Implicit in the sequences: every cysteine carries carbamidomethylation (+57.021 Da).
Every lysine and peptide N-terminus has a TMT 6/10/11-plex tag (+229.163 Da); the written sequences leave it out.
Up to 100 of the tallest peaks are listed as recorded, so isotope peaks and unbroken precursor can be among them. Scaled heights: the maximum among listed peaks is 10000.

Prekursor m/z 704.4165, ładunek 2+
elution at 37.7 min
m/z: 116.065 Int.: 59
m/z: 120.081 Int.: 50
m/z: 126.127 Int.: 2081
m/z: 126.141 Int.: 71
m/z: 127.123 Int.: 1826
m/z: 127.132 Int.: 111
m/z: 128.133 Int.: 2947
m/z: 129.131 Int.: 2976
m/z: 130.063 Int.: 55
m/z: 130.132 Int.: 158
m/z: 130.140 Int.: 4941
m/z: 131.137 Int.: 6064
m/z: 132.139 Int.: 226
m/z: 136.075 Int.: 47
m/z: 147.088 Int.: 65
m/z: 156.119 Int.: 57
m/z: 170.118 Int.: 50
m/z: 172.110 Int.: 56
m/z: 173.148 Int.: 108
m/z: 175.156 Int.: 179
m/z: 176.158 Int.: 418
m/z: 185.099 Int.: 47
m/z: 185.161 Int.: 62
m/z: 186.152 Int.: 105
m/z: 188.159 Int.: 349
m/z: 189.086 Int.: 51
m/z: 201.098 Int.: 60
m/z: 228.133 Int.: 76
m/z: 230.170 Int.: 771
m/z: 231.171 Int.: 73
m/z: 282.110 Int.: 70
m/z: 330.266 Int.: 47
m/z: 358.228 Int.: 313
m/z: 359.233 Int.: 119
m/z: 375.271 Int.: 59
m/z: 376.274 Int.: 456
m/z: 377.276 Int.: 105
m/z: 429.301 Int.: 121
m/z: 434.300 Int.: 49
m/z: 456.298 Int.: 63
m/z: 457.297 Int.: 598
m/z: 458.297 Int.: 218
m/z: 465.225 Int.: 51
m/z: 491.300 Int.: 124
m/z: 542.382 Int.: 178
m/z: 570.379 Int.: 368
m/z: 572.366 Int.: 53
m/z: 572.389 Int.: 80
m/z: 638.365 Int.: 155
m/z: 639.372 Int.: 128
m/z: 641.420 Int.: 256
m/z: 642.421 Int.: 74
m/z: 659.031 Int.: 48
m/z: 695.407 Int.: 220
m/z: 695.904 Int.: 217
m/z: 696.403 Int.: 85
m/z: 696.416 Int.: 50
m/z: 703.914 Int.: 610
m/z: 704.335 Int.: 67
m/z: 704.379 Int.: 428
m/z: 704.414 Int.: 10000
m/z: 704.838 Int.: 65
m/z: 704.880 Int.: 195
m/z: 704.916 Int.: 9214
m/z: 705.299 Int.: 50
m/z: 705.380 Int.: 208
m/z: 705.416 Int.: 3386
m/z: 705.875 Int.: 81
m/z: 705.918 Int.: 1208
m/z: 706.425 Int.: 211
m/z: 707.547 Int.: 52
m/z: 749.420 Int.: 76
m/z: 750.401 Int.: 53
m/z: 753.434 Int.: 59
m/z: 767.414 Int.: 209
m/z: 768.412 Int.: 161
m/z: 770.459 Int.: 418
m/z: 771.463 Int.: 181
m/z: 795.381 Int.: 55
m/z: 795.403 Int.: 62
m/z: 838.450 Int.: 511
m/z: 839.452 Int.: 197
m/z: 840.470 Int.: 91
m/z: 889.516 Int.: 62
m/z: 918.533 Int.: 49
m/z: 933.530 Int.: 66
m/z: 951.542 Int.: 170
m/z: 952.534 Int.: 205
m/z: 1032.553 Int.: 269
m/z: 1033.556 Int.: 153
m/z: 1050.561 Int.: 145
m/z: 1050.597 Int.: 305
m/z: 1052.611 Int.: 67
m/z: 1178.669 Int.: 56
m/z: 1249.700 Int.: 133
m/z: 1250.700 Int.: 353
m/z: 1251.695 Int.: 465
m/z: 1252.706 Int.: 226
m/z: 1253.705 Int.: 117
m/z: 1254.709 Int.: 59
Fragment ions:
- 120.081: Imm-F
- 126.127: reporter
- 127.123: reporter
- 127.132: reporter
- 128.133: reporter
- 129.131: reporter
- 130.132: reporter
- 130.140: reporter
- 131.137: reporter
- 132.139: reporter 13C
- 230.170: intact tag
- 231.171: intact tag 13C
- 358.228: b1
- 359.233: b1 13C
- 376.274: y1
- 377.276: y1 13C
- 429.301: a2
- 457.297: b2
- 458.297: b2 13C
- 491.300: y2
- 542.382: a3
- 570.379: b3
- 638.365: y3
- 639.372: y3 13C
- 641.420: b4
- 642.421: b4 13C
- 695.407: precursor-18^2+
- 695.904: precursor-18^2+ 13C
- 696.403: precursor-18^2+ 13C2
- 704.414: precursor^2+
- 704.916: precursor^2+ 13C
- 705.416: precursor^2+ 13C2
- 705.918: precursor^2+ 13C3
- 753.434: b5-17
- 767.414: y4
- 768.412: y4 13C
- 770.459: b5
- 771.463: b5 13C
- 838.450: y5
- 839.452: y5 13C
- 933.530: y6-18
- 951.542: y6
- 1032.553: b7
- 1033.556: b7 13C
- 1050.597: y7
Best match: QVLAEFDK
Est. probability: 99%
Other candidates: none in contention
Calculated mass: 1406.8175 Da
Bonds covered: 7 of 7
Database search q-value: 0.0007
Source protein: Uncharacterized protein (HaLaN_01624, A0A699Y9M5)
Protein positions: 56-63
Order taken from the database: none

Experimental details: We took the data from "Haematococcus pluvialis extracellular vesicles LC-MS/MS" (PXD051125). EVs isolated from culture medium; proteins extracted with an exosome protein kit, reduced with DTT, alkylated with iodoacetamide, trypsin digested, C18 desalted, TMT labelled, HPLC fractionated, LC-MS/MS, MaxQuant. Sample details: organism: Haematococcus pluvialis; material: extracellular vesicles from culture medium; treatment: high light (350 µmol/m2/s) and sodium acetate (45 mM) stress; extract: exosome protein extraction kit, tryptic peptides; method: TMT labelling, HPLC fractionation, LC-MS/MS. Protein cleavage by trypsin.